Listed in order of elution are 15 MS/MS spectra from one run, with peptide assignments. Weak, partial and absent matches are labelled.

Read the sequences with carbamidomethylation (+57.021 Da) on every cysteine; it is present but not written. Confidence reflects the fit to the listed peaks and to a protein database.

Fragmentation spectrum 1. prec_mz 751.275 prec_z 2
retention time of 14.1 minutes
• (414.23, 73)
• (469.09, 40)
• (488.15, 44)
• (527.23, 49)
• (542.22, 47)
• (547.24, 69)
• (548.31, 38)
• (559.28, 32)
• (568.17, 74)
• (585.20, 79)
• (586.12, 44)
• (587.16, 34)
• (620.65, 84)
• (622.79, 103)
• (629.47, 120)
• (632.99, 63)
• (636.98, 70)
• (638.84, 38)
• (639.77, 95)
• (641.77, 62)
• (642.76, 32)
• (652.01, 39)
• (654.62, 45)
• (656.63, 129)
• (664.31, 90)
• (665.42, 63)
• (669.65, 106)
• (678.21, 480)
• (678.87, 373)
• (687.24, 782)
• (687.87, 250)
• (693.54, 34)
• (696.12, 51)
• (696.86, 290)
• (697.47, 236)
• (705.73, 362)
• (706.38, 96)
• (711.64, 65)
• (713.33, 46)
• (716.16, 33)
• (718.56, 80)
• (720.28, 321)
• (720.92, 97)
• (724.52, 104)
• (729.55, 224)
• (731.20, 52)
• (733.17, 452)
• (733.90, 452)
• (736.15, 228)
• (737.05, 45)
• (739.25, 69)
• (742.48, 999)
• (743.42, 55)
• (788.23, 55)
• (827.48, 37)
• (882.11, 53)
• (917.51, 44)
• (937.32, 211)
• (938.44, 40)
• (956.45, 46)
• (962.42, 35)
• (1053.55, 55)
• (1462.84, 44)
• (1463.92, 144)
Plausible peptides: no confident match

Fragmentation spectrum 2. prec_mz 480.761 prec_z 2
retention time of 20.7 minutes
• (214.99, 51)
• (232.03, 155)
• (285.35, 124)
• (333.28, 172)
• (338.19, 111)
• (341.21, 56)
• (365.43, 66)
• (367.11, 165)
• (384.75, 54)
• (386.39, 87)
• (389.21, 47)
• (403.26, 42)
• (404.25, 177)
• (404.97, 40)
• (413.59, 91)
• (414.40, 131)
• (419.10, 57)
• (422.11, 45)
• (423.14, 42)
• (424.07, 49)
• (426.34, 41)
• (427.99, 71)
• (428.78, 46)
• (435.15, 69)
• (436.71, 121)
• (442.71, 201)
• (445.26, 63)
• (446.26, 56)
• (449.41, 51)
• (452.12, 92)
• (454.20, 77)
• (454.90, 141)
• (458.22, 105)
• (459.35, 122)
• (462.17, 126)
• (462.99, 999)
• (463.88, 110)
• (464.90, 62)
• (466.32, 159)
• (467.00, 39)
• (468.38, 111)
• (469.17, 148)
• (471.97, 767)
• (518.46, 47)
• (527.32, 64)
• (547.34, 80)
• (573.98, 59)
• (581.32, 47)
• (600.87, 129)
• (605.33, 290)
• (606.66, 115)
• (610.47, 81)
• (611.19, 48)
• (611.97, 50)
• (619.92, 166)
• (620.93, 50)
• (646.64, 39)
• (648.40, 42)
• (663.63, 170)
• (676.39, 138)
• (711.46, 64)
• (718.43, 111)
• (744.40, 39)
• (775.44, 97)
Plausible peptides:
  ELLSNATGR - 95%
Molecular formula: C39H69N13O15 | Calculated monoisotopic mass: 959.5036 Da | Residues whose order the peaks leave open: E1-L2, S4-N5, G8-R9
Ions assigned:
ion	m/z
y2	232.03
y3	333.28
y4	404.25
y6	605.33
y7	718.43
b3-H2O	338.19
b7-H2O	711.46
precursor-H2O++	471.97

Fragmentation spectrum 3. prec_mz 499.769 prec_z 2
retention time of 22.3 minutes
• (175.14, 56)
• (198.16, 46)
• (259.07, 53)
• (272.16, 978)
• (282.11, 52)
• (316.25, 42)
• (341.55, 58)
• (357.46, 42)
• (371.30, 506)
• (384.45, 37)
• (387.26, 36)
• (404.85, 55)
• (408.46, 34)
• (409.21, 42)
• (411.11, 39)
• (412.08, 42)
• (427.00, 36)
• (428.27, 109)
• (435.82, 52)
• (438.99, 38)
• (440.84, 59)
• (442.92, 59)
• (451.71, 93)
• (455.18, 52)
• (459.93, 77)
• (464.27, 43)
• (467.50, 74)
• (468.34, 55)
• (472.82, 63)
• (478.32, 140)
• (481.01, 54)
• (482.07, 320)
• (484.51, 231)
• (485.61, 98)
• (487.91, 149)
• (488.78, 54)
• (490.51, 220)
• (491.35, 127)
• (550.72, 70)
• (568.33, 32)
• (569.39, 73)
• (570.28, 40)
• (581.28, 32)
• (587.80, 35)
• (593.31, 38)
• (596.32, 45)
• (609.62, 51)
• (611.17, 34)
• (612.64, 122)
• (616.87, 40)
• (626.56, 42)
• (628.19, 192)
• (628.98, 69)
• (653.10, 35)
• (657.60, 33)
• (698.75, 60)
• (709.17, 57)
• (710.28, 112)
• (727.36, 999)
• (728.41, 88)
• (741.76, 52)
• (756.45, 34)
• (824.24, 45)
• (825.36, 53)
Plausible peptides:
  YHRGNVPR - 60%
Ions assigned:
ion	m/z
y1	175.14
y2	272.16
y3	371.30
b5	628.19
b6	727.36
b6-NH3	710.28
b6 isotope	728.41

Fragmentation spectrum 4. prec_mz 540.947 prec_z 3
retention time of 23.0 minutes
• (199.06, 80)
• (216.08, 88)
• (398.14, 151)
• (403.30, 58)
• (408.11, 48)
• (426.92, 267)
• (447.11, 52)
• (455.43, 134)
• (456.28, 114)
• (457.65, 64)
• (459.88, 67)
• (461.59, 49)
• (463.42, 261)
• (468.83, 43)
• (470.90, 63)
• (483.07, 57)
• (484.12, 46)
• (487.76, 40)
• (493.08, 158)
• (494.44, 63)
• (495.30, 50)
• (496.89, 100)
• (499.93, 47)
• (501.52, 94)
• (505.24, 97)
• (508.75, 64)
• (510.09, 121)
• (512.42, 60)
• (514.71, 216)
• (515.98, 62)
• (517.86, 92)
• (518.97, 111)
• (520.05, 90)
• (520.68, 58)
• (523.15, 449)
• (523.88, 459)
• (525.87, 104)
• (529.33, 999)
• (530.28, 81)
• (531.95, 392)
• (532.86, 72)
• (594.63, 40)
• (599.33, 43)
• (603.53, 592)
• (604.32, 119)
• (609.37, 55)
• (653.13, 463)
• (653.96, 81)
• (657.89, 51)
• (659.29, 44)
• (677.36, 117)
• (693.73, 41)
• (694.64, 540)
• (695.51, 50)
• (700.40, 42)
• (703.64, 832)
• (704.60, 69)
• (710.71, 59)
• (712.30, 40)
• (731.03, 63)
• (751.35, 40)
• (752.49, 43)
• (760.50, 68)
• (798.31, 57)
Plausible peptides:
  TNTVESALKGDTATGR - 98%
Molecular formula: C65H113N21O27 | Calculated monoisotopic mass: 1619.8115 Da | Species: Trypanosoma brucei | Residues whose order the peaks leave open: E5-A7, A13-R16
Ions assigned:
ion	m/z
y5	505.24
y7	677.36
y8++	403.30
y9++	459.88
y12++	603.53
y13++	653.13
y14++	703.64
y15++	760.50
b2	216.08
b10++	501.52
b12++	609.37
y7-H2O	659.29
b2-NH3	199.06
b4-H2O	398.14

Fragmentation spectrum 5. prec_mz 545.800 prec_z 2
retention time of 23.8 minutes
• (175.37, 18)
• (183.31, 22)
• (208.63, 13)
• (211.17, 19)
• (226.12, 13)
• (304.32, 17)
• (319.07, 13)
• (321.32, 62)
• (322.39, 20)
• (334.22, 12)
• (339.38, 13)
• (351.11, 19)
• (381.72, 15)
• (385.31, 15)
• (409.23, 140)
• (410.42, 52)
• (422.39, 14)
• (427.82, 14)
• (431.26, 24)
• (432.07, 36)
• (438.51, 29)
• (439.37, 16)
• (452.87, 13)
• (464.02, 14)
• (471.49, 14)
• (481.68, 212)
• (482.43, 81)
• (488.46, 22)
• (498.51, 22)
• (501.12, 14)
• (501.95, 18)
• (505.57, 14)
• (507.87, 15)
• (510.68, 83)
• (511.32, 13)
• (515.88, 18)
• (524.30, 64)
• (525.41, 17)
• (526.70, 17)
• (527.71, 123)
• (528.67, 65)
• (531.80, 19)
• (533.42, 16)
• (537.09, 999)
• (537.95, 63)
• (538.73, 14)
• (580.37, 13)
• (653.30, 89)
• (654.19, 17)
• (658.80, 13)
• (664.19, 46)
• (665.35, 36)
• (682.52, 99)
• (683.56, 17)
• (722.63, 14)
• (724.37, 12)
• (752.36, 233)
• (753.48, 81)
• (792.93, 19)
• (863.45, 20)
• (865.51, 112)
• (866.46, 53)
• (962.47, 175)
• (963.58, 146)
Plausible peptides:
  KPIVEDFSR - 99%
Molecular formula: C49H79N13O15 | Calculated monoisotopic mass: 1089.5819 Da | Species: Trypanosoma brucei | Residues whose order the peaks leave open: F7-R9
Ions assigned:
ion	m/z
y3	409.23
y4	524.30
y5	653.30
y6	752.36
y7	865.51
y8	962.47
y8++	481.68
b4	438.51
b6	682.52
b3-H2O	321.32
precursor-H2O++	537.09
y4 isotope	525.41
y5 isotope	654.19
b6 isotope	683.56
y6 isotope	753.48
y7 isotope	866.46

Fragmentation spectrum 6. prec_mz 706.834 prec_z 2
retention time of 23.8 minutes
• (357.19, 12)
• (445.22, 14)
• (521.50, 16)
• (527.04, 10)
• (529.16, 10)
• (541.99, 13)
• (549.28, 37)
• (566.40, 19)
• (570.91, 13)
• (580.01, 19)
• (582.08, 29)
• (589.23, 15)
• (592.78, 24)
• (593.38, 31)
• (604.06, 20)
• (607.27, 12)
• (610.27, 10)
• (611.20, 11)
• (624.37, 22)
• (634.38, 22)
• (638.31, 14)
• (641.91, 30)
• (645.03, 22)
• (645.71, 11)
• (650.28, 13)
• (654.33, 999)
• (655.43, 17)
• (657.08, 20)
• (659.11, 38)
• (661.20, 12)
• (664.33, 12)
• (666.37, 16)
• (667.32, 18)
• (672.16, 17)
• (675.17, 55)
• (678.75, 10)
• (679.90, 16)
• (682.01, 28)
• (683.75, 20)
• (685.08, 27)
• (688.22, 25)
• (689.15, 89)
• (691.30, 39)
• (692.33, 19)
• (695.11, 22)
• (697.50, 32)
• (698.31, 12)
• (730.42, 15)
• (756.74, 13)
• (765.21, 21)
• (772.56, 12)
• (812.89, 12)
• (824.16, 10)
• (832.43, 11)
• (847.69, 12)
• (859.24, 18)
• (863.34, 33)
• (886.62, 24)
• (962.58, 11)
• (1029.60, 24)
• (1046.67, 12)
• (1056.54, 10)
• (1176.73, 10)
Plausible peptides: none found

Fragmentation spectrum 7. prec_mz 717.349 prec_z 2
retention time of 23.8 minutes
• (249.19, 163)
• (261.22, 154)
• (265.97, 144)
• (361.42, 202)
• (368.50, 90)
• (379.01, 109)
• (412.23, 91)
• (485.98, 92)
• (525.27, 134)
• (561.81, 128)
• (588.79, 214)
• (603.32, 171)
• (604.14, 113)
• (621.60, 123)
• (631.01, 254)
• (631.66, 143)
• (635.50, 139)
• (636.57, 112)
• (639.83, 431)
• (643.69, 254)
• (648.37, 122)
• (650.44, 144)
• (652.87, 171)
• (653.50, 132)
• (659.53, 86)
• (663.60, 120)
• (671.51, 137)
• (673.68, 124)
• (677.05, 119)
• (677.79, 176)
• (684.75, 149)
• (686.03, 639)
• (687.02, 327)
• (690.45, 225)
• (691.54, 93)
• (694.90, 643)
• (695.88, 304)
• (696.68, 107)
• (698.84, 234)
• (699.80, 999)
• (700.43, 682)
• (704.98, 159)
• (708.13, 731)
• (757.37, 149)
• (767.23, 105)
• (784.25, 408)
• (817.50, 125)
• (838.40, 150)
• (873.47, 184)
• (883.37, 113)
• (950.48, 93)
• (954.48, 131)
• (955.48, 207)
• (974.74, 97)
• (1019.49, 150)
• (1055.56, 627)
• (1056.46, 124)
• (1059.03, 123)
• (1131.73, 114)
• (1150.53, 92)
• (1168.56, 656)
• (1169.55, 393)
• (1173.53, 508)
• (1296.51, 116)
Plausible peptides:
  HQLTAVCTFDGGK - 99%
Molecular formula: C61H96N18O20S | Calculated monoisotopic mass: 1432.6769 Da | Species: Trypanosoma brucei | Residues whose order the peaks leave open: C7-D10, G11-K13
Ions assigned:
ion	m/z
y3	261.22
y7	784.25
y8	883.37
y9	954.48
y10	1055.56
y11	1168.56
y12	1296.51
b2	265.97
b3	379.01
b6	650.44
b10	1173.53
y11-H2O	1150.53
b2-NH3	249.19
precursor-H2O++	708.13
y10 isotope	1056.46
y11 isotope	1169.55

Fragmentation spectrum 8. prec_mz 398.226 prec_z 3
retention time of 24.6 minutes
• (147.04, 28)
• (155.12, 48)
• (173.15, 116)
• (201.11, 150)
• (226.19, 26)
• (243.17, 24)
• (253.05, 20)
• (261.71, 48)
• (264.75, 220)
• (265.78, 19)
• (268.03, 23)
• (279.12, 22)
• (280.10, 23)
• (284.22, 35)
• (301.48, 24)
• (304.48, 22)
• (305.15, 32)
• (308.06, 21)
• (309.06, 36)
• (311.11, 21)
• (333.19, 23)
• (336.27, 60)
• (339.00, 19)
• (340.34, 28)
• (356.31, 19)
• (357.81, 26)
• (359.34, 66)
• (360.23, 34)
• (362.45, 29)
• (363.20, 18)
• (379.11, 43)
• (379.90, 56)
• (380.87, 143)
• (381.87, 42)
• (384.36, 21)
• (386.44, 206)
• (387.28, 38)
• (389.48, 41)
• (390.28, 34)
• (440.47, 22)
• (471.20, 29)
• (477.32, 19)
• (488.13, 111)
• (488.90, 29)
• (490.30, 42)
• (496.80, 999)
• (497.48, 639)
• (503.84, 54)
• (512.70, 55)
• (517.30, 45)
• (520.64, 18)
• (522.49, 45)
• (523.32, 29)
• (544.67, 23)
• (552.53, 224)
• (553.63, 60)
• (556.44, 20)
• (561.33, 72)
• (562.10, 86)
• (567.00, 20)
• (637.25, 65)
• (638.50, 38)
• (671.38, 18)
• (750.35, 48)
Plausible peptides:
  AENKIDYLVK - 99%
Molecular formula: C54H89N13O17 | Calculated monoisotopic mass: 1191.6499 Da | Species: Trypanosoma brucei | Residues whose order the peaks leave open: A1-E2, N3-I5, L8-V9
Ions assigned:
ion	m/z
y1	147.04
y3	359.34
y4	522.49
y8++	496.80
b2	201.11
b5	556.44
b6	671.38
y9-H2O++	552.53
a2	173.15
y8-H2O++ or y8-NH3++	488.13

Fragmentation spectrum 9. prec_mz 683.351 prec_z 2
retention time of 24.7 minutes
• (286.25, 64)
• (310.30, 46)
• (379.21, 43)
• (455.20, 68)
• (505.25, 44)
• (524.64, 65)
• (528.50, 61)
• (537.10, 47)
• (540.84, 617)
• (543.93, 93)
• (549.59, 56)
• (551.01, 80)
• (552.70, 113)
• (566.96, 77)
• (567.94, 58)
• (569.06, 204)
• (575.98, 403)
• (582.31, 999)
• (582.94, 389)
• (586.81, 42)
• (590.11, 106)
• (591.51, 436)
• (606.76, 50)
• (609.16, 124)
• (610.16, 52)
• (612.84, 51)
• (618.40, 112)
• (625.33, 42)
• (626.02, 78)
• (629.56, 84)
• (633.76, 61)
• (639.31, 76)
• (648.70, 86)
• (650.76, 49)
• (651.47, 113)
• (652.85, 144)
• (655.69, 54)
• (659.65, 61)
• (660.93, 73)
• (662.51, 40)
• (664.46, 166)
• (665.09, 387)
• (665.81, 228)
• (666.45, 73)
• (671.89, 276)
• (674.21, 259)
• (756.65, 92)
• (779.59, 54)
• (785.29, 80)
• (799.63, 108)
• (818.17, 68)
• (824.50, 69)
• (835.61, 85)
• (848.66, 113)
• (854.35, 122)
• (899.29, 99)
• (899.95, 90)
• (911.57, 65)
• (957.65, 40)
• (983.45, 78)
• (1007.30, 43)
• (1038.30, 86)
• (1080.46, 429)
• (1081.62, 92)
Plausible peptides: not identified

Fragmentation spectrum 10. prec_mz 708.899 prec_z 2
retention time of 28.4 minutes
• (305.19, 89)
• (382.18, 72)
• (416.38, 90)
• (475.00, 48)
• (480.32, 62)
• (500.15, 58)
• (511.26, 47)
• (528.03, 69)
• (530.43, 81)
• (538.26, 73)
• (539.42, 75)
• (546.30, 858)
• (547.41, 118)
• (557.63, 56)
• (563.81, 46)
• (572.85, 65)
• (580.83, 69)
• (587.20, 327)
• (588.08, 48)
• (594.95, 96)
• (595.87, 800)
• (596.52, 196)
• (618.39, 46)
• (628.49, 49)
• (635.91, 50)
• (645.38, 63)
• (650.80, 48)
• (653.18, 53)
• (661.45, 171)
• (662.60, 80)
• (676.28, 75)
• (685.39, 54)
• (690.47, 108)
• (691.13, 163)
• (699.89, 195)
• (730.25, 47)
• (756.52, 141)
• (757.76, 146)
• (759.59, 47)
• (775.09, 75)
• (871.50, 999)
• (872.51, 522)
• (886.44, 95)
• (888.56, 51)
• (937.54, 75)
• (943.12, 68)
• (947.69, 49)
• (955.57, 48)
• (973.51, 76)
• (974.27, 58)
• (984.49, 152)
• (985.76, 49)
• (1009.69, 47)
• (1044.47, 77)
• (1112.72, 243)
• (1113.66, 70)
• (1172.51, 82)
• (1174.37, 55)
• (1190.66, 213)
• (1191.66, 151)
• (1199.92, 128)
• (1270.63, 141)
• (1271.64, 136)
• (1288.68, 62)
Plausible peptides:
  IIPRFEDLQSAK - 99%
Molecular formula: C64H105N17O19 | Calculated monoisotopic mass: 1415.7773 Da | Species: Trypanosoma brucei | Residues whose order the peaks leave open: P3-R4, F5-E6
Ions assigned:
ion	m/z
y3	305.19
y5	546.30
y6	661.45
y8	937.54
y10	1190.66
y10++	595.87
b4	480.32
b6	756.52
b7	871.50
b8	984.49
b9	1112.72
b10	1199.92
b11	1270.63
y4-NH3	416.38
y10-H2O	1172.51
precursor-H2O++	699.89
y5 isotope	547.41
y6 isotope	662.60
b7 isotope	872.51
b9 isotope	1113.66
y10 isotope	1191.66
b11 isotope	1271.64

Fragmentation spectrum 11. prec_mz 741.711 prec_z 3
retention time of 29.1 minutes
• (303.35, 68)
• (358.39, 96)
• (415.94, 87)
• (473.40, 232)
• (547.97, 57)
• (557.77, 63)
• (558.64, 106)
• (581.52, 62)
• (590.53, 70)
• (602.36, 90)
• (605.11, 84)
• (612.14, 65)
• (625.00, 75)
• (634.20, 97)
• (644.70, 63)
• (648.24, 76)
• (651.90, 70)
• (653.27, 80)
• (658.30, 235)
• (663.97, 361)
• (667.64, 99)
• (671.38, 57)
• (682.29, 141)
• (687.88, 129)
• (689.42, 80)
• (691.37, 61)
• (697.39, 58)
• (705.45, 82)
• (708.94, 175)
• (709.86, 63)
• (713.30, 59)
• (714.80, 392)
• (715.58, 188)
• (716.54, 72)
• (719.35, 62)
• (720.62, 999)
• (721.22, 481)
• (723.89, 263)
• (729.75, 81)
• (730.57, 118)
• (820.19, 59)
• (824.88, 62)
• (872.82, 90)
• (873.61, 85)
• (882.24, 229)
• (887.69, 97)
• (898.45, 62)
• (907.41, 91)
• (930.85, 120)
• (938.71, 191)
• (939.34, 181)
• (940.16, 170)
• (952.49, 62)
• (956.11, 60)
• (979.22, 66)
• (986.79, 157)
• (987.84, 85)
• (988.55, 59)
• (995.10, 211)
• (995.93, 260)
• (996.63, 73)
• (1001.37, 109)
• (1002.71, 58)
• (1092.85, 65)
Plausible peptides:
  YALNNEM[+15.9949]KELNGDIEGLKR - 99%
Molecular formula: C94H155N27O33S | Calculated monoisotopic mass: 2222.1001 Da | Species: Trypanosoma brucei | Residues whose order the peaks leave open: Y1-A2, N4-E6, M7-L10, G12-D13, G16-L17, K18-R19
Ions assigned:
ion	m/z
y2	303.35
y4	473.40
y5	602.36
y6++	358.39
y8	887.69
y16++	938.71
y17++	995.10
y17+++	663.97
b6	705.45
b10++	612.14

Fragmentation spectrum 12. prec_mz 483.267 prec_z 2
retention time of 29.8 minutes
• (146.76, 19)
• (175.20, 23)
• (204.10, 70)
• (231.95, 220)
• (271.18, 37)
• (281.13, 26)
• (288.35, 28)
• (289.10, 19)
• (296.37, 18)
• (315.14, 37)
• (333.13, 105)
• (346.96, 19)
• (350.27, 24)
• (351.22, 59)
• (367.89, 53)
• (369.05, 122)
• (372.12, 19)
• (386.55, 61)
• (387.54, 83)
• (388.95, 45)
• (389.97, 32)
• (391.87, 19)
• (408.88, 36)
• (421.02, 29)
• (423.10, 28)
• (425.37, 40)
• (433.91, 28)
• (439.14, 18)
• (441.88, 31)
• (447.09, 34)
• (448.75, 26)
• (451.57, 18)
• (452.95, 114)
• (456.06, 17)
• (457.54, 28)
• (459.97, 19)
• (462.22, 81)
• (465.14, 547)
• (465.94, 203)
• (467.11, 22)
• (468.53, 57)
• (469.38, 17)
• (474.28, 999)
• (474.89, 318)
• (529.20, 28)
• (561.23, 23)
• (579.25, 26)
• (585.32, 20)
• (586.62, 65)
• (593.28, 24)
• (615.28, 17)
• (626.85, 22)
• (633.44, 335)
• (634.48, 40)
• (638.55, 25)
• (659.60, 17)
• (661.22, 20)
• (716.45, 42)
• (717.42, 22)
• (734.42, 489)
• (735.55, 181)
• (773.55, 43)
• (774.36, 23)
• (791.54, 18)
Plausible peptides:
  CATFVVLR - 80%
Ions assigned:
ion	m/z
y1	175.20
y2	288.35
y5	633.44
y6	734.42
b2	231.95
b3	333.13
b5	579.25
y2-NH3	271.18
y6-H2O	716.45
b3-H2O	315.14
b4-H2O	462.22
b5-H2O	561.23
a2	204.10
precursor-H2O++	474.28
y5 isotope	634.48
y6 isotope	735.55

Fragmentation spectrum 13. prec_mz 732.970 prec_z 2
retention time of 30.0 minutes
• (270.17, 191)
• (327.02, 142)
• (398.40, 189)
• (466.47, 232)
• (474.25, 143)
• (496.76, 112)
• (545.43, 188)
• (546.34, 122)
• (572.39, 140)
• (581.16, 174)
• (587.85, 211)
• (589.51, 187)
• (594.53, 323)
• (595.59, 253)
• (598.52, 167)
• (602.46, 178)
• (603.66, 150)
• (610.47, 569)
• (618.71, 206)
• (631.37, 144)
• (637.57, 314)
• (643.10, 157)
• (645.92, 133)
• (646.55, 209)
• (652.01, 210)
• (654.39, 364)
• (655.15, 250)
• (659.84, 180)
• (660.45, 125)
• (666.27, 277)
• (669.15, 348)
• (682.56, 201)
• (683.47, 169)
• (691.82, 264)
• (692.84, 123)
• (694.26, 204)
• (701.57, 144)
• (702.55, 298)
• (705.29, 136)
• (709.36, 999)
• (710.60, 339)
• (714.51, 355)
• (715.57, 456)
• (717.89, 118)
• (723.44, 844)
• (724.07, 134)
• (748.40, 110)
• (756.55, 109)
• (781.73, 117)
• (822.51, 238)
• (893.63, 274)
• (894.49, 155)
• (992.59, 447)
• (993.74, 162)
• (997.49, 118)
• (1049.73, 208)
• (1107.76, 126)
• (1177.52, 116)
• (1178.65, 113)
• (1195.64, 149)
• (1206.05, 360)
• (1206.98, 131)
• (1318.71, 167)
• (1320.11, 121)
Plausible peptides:
  RIPVKDLAVNVLK - 99%
Molecular formula: C67H121N19O17 | Calculated monoisotopic mass: 1463.9188 Da | Species: Trypanosoma brucei | Residues whose order the peaks leave open: R1-I2, P3-V4, N10-V11
Ions assigned:
ion	m/z
y5	572.39
y7	756.55
y11	1195.64
y11++	598.52
b2	270.17
b4	466.47
b5	594.53
b6	709.36
b7	822.51
b8	893.63
b9	992.59
b11	1206.05
b12	1318.71
precursor-H2O++	724.07
b8 isotope	894.49
b9 isotope	993.74
b11 isotope	1206.98

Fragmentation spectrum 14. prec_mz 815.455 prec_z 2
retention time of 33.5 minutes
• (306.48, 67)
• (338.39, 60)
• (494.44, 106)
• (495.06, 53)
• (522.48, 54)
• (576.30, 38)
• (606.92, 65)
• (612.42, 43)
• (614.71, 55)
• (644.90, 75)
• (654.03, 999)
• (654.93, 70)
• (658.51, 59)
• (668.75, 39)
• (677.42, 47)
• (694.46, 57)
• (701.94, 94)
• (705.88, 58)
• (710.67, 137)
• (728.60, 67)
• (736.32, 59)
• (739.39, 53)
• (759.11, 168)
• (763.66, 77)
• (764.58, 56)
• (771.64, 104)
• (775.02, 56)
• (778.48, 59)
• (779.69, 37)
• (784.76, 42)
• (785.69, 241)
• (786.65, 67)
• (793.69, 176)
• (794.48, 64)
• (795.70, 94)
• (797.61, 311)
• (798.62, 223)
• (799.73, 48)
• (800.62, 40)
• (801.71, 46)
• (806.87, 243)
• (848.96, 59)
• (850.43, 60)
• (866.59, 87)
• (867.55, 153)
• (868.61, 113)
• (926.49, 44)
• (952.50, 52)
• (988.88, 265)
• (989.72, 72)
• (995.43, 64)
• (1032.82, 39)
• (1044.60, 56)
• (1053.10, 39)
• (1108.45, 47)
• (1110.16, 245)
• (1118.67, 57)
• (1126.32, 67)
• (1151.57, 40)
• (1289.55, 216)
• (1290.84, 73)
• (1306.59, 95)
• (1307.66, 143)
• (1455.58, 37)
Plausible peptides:
  LPIPTLEATAERYR - 99%
Molecular formula: C73H120N20O22 | Calculated monoisotopic mass: 1628.8886 Da | Species: Trypanosoma brucei | Residues whose order the peaks leave open: P4-T5, L6-E7, A10-E11, Y13-R14
Ions assigned:
ion	m/z
y2	338.39
y3	494.44
y5	694.46
y6	795.70
y7	866.59
y11	1306.59
y11++	654.03
y12++	710.67
y13++	759.11
b5	522.48
y5-NH3	677.42
y6-NH3	778.48
b3-H2O	306.48
b11-H2O	1118.67
precursor-H2O++	806.87

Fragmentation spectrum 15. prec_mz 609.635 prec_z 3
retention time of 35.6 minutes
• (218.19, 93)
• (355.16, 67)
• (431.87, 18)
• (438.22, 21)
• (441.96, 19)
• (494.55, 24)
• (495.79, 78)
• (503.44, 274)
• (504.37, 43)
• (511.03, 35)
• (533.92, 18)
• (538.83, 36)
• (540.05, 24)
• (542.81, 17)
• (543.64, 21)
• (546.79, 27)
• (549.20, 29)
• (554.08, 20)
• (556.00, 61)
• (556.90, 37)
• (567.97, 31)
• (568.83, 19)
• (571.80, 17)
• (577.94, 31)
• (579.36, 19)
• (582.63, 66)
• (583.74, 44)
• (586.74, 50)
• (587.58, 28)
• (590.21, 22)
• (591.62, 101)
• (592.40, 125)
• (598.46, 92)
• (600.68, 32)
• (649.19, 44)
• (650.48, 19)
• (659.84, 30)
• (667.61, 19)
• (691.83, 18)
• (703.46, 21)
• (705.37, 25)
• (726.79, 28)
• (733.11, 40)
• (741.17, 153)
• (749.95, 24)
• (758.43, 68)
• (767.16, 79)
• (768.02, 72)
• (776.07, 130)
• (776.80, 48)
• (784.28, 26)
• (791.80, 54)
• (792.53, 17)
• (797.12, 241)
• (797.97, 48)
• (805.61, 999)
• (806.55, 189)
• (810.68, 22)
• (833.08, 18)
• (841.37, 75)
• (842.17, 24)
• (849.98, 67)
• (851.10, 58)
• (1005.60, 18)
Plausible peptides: no peptide assigned

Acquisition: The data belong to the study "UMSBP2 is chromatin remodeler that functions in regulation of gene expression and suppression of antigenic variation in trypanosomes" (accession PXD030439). The sample is from Trypanosoma brucei. The proteins were cleaved with trypsin. Setup: LTQ Orbitrap, CID. Fragment m/z values are accurate only to about 0.5.